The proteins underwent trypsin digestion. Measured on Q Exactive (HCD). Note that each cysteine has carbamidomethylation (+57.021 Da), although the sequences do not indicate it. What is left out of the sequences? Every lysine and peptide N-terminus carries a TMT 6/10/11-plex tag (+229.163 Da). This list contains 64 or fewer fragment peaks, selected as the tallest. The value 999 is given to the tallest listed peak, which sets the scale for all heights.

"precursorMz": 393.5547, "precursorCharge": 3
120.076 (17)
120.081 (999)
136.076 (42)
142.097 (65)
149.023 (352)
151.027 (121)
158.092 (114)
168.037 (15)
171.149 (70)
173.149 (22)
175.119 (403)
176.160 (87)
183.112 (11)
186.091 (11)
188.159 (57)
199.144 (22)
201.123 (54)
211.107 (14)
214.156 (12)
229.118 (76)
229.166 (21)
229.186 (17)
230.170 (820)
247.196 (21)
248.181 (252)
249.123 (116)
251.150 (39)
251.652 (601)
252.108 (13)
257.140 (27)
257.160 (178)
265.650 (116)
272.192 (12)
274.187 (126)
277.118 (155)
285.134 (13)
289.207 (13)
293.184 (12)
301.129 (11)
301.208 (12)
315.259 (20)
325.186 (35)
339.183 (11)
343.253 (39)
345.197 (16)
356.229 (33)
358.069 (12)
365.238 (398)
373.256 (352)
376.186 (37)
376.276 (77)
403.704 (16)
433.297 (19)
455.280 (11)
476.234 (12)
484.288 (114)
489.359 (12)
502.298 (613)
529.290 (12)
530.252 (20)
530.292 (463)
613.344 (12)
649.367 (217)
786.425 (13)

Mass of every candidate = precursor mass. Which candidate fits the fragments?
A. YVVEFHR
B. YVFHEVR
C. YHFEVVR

Final answer: C, YHFEVVR.

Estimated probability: 0.99
Labelled peaks: F immonium at 120.081 | Y immonium at 136.076 | y1-17 at 158.092 | VV-28 internal at 171.149 | y1 at 175.119 | VV internal at 199.144 | EV-28 internal at 201.123 | EV-18 internal at 211.107 | EV internal at 229.118 | cleaved tag at 230.170 | FE-28 internal at 249.123 | y4^2+ at 251.652 | HF-28 internal at 257.140 | y2-17 at 257.160 | b2^2+ at 265.650 | y2 at 274.187 | FE internal at 277.118 | HF internal at 285.134 | y5^2+ at 325.186 | b3^2+ at 339.183 | y3-17 at 356.229 | a1 at 365.238 | y3 at 373.256 | FEV internal at 376.186 | b4^2+ at 403.704 | y4-18 at 484.288 | y4 at 502.298 | b2 at 530.292 | y5 at 649.367 | y6 at 786.425